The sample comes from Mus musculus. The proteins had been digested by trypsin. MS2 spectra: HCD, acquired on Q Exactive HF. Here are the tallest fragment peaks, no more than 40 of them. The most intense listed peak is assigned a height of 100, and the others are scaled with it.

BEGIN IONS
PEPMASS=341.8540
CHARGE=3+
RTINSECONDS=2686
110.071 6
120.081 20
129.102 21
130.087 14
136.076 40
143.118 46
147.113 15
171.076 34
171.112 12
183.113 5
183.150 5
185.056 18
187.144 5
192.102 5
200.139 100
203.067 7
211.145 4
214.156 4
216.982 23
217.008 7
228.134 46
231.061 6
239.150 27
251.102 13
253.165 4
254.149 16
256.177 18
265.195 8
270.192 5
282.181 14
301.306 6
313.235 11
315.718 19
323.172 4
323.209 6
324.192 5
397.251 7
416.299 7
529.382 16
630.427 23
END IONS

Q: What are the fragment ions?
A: 129.10 y1-H2O, 130.09 y1-NH3, 136.08 imm. Y, 147.11 y1, 200.14 y3-NH3^2, 203.07 a2, 231.06 b2, 265.20 y4^2, 270.19 int LR, 315.72 y5^2, 397.25 y6^2, 416.30 y3, 529.38 y4, 630.43 y5

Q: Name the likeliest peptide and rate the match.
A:
- DDYTLRIK | 99%

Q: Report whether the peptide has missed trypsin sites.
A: n = 1; after R6.